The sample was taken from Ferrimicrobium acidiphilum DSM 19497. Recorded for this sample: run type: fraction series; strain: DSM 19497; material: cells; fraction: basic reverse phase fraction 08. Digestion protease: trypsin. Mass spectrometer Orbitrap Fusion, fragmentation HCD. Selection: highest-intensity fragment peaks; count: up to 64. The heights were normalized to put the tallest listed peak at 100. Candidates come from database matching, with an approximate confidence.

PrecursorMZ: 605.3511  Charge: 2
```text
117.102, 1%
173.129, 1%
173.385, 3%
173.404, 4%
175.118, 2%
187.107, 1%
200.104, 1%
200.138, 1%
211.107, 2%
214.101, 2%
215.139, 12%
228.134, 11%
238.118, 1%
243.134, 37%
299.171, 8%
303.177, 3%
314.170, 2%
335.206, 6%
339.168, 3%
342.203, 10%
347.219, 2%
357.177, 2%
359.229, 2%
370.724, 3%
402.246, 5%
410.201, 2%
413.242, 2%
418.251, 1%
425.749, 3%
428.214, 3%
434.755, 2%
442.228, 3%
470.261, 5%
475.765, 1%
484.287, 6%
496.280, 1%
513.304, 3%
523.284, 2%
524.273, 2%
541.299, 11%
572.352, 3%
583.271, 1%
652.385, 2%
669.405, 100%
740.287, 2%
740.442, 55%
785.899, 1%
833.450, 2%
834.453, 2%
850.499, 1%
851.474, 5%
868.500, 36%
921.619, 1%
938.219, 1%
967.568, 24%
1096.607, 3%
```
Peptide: LEVQAPGIVQR
How sure: 99%
Modifications: none; Formula: C53H92N16O16; Precursor mass error: -0.1 ppm; Share of listed intensity explained: 88%; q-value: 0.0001; Protein match: ATP synthase subunit alpha (atpA, A0A0D8FX63); Taxon: Ferrimicrobium acidiphilum; Order taken from the database: G7-I8
Fragment matches:
```text
117.102, 1% [unassigned]
173.129, 1% [unassigned]
173.385, 3% [unassigned]
173.404, 4% [unassigned]
175.118, 2% [y1+]
187.107, 1% [unassigned]
200.104, 1% [int QA]
200.138, 1% [int VQ-CO]
211.107, 2% [unassigned]
214.101, 2% [unassigned]
215.139, 12% [a2+]
228.134, 11% [int VQ]
238.118, 1% [unassigned]
243.134, 37% [b2+]
299.171, 8% [int VQA]
303.177, 3% [y2+]
314.170, 2% [unassigned]
335.206, 6% [y6++]
339.168, 3% [int EVQ-H2O]
342.203, 10% [b3+]
347.219, 2% [unassigned]
357.177, 2% [int EVQ]
359.229, 2% [unassigned]
370.724, 3% [y7++]
402.246, 5% [y3+]
410.201, 2% [unassigned]
413.242, 2% [unassigned]
418.251, 1% [unassigned]
425.749, 3% [unassigned]
428.214, 3% [int EVQA]
434.755, 2% [y8++]
442.228, 3% [unassigned]
470.261, 5% [b4+]
475.765, 1% [unassigned]
484.287, 6% [y9++]
496.280, 1% [unassigned]
513.304, 3% [a5+]
523.284, 2% [b5-H2O+]
524.273, 2% [b5-NH3+]
541.299, 11% [b5+]
572.352, 3% [y5+]
583.271, 1% [unassigned]
652.385, 2% [unassigned]
669.405, 100% [y6+]
740.287, 2% [unassigned]
740.442, 55% [y7+]
785.899, 1% [unassigned]
833.450, 2% [unassigned]
834.453, 2% [unassigned]
850.499, 1% [unassigned]
851.474, 5% [y8-NH3+]
868.500, 36% [y8+]
921.619, 1% [unassigned]
938.219, 1% [unassigned]
967.568, 24% [y9+]
1096.607, 3% [y10+]
```